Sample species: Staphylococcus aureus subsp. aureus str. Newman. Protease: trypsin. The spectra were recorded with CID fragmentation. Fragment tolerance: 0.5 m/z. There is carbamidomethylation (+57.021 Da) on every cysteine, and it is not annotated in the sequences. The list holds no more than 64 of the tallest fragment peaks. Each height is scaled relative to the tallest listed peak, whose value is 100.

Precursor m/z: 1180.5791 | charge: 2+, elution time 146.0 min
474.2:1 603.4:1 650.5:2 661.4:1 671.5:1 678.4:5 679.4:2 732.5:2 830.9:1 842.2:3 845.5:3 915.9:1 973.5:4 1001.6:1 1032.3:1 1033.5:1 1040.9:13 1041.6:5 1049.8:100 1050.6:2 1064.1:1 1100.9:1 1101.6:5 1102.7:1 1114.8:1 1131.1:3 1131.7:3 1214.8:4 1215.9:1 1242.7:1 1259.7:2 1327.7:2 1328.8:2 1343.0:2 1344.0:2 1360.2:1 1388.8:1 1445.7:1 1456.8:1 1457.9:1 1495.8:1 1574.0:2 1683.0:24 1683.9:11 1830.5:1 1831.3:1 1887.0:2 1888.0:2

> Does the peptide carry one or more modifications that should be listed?
Modified: yes (a heavy SILAC label on R20).

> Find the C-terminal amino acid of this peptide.
It is arginine (R).

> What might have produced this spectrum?
* VYPNGFPEELIQQIEEMTGR[Label:13C(6)15N(4)] (99%)

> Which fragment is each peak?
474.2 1 ?
603.4 1 y5
650.5 2 ?
661.4 1 b6-NH3
671.5 1 ?
678.4 5 b6
679.4 2 b6 iso1
732.5 2 y6
830.9 1 ?
842.2 3 y14++
845.5 3 y7
915.9 1 ?
973.5 4 y8
1001.6 1 ?
1032.3 1 ?
1033.5 1 ?
1040.9 13 y18-H2O++
1041.6 5 ?
1049.8 100 y18++
1050.6 2 ?
1064.1 1 ?
1100.9 1 ?
1101.6 5 y9
1102.7 1 y9 iso1
1114.8 1 ?
1131.1 3 y19++
1131.7 3 ?
1214.8 4 y10
1215.9 1 y10 iso1
1242.7 1 ?
1259.7 2 b11
1327.7 2 ?
1328.8 2 ?
1343.0 2 ?
1344.0 2 ?
1360.2 1 ?
1388.8 1 ?
1445.7 1 ?
1456.8 1 ?
1457.9 1 ?
1495.8 1 ?
1574.0 2 ?
1683.0 24 y14
1683.9 11 y14 iso1
1830.5 1 ?
1831.3 1 ?
1887.0 2 ?
1888.0 2 ?

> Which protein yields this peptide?
Phosphopentomutase (deoB, A6QDC3), residues 103 to 122.

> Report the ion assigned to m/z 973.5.
For m/z 973.5, the assignment is y8: the last 8 residues (QIEEMTGR), charge 1+.

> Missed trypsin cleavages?
No missed cleavages.